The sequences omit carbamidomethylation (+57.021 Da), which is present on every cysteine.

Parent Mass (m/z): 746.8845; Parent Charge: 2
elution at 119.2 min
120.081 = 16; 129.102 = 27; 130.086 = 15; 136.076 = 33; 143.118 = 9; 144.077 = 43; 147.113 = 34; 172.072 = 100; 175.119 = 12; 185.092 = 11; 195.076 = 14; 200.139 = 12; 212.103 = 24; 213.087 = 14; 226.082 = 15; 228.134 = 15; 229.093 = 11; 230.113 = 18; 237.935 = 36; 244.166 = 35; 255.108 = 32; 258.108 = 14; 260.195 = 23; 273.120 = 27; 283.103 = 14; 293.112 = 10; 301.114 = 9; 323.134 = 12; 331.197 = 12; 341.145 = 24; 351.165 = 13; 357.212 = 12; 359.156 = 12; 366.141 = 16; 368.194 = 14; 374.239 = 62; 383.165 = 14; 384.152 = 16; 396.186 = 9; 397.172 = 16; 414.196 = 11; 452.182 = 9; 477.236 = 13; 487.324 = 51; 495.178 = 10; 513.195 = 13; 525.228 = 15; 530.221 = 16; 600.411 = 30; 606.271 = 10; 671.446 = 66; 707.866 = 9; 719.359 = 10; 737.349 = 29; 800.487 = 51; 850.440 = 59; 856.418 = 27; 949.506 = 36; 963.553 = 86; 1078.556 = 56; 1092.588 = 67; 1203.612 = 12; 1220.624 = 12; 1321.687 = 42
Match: [+43.0058]-QTQEYEALLNIK
Confidence in the match: probable, 85%
PTMs: carbamylation on the N-terminus; Error: -1.7 ppm; Bond coverage: 11 of 11; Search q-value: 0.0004; Source protein: Keratin, type I cytoskeletal 18 (Krt18, Q5BJY9); Precursor neutral mass: 1491.754 Da; Order not shown by the fragments: none
Fragment matches:
m/z 147.11: y1
m/z 260.20: y2
m/z 374.24: y3
m/z 487.32: y4
m/z 600.41: y5
m/z 671.45: y6
m/z 800.49: y7
m/z 963.55: y8
m/z 1092.59: y9
m/z 172.07: b1
m/z 273.12: b2
m/z 530.22: b4
m/z 129.10: y1-18
m/z 130.09: y1-17
m/z 357.21: y3-17
m/z 255.11: b2-18
m/z 383.17: b3-18
m/z 384.15: b3-17
m/z 513.20: b4-17
m/z 144.08: a1
m/z 200.14: internal LN-28
m/z 212.10: internal TQ-18
m/z 228.13: internal LN
m/z 230.11: internal TQ
m/z 258.11: internal QE
m/z 293.11: internal EY
m/z 341.15: internal TQE-18
m/z 359.16: internal TQE
m/z 477.24: internal YEAL
m/z 136.08: immonium Y

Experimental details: Sample: Rattus norvegicus. The protease here was trypsin. Spectrometer: Q Exactive.